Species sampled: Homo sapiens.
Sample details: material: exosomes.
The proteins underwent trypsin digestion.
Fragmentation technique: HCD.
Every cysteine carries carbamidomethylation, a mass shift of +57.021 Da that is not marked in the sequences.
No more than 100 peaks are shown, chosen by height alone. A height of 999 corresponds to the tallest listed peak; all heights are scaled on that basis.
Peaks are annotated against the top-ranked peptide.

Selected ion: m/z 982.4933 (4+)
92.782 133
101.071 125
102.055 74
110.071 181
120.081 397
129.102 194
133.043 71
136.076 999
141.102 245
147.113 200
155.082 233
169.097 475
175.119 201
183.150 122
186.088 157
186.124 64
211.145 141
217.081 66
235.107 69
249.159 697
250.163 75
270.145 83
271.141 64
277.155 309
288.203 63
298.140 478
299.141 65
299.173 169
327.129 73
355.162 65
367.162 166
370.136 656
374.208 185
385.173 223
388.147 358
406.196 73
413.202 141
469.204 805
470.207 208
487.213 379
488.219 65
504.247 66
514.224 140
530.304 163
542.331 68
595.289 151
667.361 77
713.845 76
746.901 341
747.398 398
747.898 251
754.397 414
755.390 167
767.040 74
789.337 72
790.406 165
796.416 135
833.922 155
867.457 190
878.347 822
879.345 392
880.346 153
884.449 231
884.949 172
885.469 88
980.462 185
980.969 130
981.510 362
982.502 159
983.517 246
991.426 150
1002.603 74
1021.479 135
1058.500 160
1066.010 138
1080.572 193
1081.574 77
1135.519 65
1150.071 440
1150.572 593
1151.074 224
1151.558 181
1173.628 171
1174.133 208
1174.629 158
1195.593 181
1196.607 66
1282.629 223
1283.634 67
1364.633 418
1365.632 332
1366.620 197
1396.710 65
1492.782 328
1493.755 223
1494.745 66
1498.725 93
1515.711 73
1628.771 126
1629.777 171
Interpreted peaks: 101.071 [immonium Q] | 102.055 [immonium E] | 110.071 [immonium H] | 120.081 [immonium F] | 136.076 [immonium Y] | 175.119 [y1] | 249.159 [a2] | 250.163 [a2 isotope] | 277.155 [b2] | 288.203 [y2] | 298.140 [int PAE] | 299.141 [int PAE isotope] | 385.173 [int PAES] | 406.196 [b3] | 413.202 [int PLSD] | 530.304 [y4] | 667.361 [y5] | 713.845 [b13-H2O++] | 746.901 [y13++] | 747.398 [y13++ isotope] | 747.898 [y13++ 2nd isotope] | 754.397 [y6] | 767.040 [y21+++] | 790.406 [y14++] | 833.922 [y15++] | 884.449 [y16++] | 884.949 [y16++ isotope] | 1058.500 [b9] | 1066.010 [y19++] | 1080.572 [y9] | 1081.574 [y9 isotope] | 1150.071 [y21++] | 1150.572 [y21++ isotope] | 1151.074 [y21++ 2nd isotope] | 1195.593 [y10] | 1282.629 [y11] | 1283.634 [y11 isotope] | 1492.782 [y13] | 1498.725 [b14-NH3] | 1515.711 [b14]
Likeliest peptide: YLESLDLSHN(+0.98)GLTALPAESFTSSPLSDVNLSHNQLR
Match probability: 90%
Next best: YLESLDLSHNGLTALPAESFTSSPLSDVNLSHNQLR at M+1 (10%)
Modified residues: deamidation on N10
Molecular formula: C171H268N46O60
Calculated mass: 3925.9334 Da
Matched intensity: 44%
Bond coverage: 18 of 35
Protein: Tsukushi (TSKU, Q8WUA8)
Position in protein: 109-144
Order not shown by the fragments: Y1-L2, S4-H9, N10-A14, P16-A17, E18-F20, P24-L25, V28-L30, N33-Q34